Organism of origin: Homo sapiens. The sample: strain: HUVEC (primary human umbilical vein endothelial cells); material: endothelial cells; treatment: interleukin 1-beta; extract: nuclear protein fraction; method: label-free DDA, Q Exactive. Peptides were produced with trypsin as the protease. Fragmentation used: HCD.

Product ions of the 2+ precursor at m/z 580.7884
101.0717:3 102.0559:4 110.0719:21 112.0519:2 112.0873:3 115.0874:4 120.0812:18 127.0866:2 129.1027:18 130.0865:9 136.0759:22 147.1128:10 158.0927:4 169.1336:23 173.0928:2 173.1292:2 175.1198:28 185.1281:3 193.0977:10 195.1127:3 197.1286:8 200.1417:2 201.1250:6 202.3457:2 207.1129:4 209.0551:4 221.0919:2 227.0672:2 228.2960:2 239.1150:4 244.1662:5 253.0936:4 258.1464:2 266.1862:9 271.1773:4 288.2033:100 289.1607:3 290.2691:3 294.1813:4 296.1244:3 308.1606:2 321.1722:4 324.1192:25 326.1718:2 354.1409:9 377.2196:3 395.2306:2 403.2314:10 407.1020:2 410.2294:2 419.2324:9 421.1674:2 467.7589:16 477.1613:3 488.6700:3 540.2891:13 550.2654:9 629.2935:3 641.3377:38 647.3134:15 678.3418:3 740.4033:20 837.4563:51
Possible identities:
1. [Gln->pyro-Glu]-QDPPVTHDLR (99%)
Modified residues: cyclisation to pyroglutamate on the N-terminus | Molecular formula: C50H77N15O17 | Precursor error: +0.1 ppm | Share of listed intensity explained: 74% | Cleavages seen: 8 of 9 | Measured neutral mass: 1159.562 Da
Ions assigned: 101.0717: immonium Q; 110.0719: immonium H; 112.0873: immonium R-NH3; 158.0927: y1-NH3; 169.1336: internal PV-CO; 173.1292: internal VT-CO; 175.1198: y1; 195.1127: internal PP; 197.1286: internal PV; 201.1250: internal VT; 209.0551: b2-H2O; 227.0672: b2; 239.1150: internal TH; 253.0936: internal HD; 271.1773: y2-NH3; 288.2033: y2; 294.1813: internal PPV; 296.1244: a3; 321.1722: y5++; 324.1192: b3; 354.1409: internal THD; 395.2306: internal PPVT; 403.2314: y3; 410.2294: y7-H2O++; 419.2324: y7++; 421.1674: b4; 467.7589: y8++; 540.2891: y4; 550.2654: internal PVTHD; 641.3377: y5; 647.3134: internal PPVTHD; 740.4033: y6; 837.4563: y7